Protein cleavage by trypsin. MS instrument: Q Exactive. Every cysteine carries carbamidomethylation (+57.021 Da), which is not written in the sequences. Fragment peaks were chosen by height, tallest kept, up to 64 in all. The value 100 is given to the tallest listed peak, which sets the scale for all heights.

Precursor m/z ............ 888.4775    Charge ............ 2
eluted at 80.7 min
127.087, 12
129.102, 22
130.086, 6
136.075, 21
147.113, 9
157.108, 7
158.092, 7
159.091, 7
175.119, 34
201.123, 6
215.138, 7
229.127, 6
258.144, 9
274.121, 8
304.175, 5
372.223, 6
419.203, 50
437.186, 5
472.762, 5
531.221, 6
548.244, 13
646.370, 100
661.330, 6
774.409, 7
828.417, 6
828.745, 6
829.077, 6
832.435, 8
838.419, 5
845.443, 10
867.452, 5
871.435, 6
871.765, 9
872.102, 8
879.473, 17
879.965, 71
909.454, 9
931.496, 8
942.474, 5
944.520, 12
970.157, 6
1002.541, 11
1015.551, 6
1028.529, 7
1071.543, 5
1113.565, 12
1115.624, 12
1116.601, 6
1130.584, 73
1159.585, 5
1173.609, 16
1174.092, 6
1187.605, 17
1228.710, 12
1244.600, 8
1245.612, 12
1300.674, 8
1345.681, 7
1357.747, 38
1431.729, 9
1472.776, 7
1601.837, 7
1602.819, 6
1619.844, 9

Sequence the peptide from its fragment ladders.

The neutral mass calculated from the precursor m/z 888.4775 and charge 2+ is 1774.940 Da.

y series, C-terminal residue first, counted from water plus a proton (19.018):
y1 175.119: +156.101 = R
y? 646.370: +471.251 = a gap that this step does not resolve
y? 832.435: +186.065 = perhaps W, or A + D, or E + G (order unknown)
y? 931.496: +99.061 = V
y? 1002.541: +71.045 = A
y? 1115.624: +113.083 = L/I
y? 1228.710: +113.086 = L/I
y? 1357.747: +129.037 = E
y? 1472.776: +115.029 = D
y? 1619.844: +147.068 = F
Last y -> MH+ (whole peptide): 156.10 = R

b-ion ladder, read starting at the N-terminus, from a single proton (1.007):
b2 304.175: +303.168 = perhaps F + R (order unknown)
b3 419.203: +115.028 = D
b4 548.244: +129.041 = E
b5 661.330: +113.086 = L/I
b6 774.409: +113.079 = L/I
b7 845.443: +71.034 = A
b8 944.520: +99.077 = V
b9 1015.551: +71.031 = A
b10 1130.584: +115.033 = D
b11 1187.605: +57.021 = G
b12 1300.674: +113.069 = L/I
b13 1431.729: +131.055 = M
b15 1601.837: +170.108 = perhaps A + V, or G + L/I (order unknown)
Mass difference, last b ion to MH+ minus H2O: 156.10 = R

These steps get as far as RFDELLAVADGLM<gap 170.108>R, leaving the gaps open. L is written for L/I.

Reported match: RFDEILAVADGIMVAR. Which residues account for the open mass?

170.108 Da is VA, whose residues add up to 170.106.
The whole peptide comes to 1774.940 Da, against 1774.940 measured.

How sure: 99%
Fragment assignments: 157.11 = y1-H2O; 158.09 = y1-NH3; 175.12 = y1; 229.13 = y2-NH3; 304.18 = b2; 419.20 = b3; 472.76 = b8^2; 531.22 = b4-NH3; 548.24 = b4; 646.37 = y6; 661.33 = b5; 774.41 = b6; 828.42 = b7-NH3; 832.44 = y8; 845.44 = b7; 879.47 = precursor-H2O^2; 879.97 = precursor-NH3^2; 931.50 = y9; 944.52 = b8; 1002.54 = y10; 1015.55 = b9; 1113.57 = b10-NH3; 1115.62 = y11; 1130.58 = b10; 1187.61 = b11; 1228.71 = y12; 1300.67 = b12; 1357.75 = y13; 1431.73 = b13; 1472.78 = y14; 1601.84 = b15; 1602.82 = y15-NH3; 1619.84 = y15